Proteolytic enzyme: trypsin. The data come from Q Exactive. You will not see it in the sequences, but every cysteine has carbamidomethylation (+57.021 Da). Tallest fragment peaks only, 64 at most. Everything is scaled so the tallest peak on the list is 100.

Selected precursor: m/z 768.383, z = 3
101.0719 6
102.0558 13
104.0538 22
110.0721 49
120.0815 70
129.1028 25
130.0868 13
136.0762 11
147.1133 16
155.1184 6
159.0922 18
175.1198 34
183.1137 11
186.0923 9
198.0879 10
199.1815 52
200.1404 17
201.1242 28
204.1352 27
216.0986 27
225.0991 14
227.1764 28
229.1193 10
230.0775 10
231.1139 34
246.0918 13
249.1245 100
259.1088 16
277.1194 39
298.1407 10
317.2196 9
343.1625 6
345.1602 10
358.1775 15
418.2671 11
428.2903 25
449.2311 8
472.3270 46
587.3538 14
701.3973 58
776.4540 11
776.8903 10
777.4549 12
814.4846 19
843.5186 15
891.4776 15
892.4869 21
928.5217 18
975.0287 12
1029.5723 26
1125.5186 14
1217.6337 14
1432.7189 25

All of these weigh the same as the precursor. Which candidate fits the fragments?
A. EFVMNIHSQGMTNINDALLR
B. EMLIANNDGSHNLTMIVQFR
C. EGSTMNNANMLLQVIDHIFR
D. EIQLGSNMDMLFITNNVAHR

EFVMNIHSQGMTNINDALLR, listed as A.

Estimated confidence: 99%
Matched peaks:
101.0719	imm. Q
102.0558	a1
104.0538	imm. M
110.0721	imm. H
120.0815	imm. F
175.1198	y1
198.0879	internal SQ-H2O
216.0986	internal SQ
225.0991	internal HS
230.0775	internal ND
246.0918	internal MN
249.1245	a2
259.1088	b2-H2O
277.1194	b2
343.1625	internal IND
345.1602	internal VMN
358.1775	b3-H2O
472.3270	y4
587.3538	y5
701.3973	y6
776.8903	y14-NH3^2+
814.4846	y7
928.5217	y8
1029.5723	y9
1125.5186	b10-H2O
1217.6337	y11
1432.7189	y13
Likely interfering peptide: LLDNWDSLGTTLGK/2 at m/z 766.91, with y1 147.1133, y2 204.1352, b2 227.1764, y3 317.2196, y4 418.2671, y8 776.4540, y9 891.4776